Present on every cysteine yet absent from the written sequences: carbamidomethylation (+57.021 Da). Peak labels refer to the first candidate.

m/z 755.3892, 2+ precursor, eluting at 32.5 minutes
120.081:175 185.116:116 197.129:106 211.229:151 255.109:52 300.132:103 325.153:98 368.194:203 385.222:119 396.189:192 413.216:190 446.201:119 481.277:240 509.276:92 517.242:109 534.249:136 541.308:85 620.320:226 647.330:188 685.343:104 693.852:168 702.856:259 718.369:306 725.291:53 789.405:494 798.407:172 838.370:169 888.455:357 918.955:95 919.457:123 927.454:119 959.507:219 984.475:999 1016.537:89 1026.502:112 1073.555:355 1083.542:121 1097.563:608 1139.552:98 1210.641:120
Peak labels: 300.132 = b4, 385.222 = a5, 396.189 = b5-NH3, 413.216 = b5, 509.276 = b6-NH3, 541.308 = y5, 718.369 = y14-NH3(2+), 798.407 = y7, 927.454 = y8, 984.475 = y9, 1097.563 = y10, 1210.641 = y11
Match: GAGNLLGEEQSGHIK (90%)
PTMs: none
Monoisotopic mass: 1508.7583 Da
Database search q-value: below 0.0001
Organism: Brucella abortus

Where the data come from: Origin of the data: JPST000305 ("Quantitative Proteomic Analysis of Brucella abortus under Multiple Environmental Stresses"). This one is from Brucella abortus. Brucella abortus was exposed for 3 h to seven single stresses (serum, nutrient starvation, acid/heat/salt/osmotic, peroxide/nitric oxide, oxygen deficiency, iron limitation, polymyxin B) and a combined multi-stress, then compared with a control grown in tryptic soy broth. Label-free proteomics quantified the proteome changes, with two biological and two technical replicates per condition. Sample conditions: strain: 104-M; material: cells. Digested with trypsin. The peptides were measured on Q Exactive.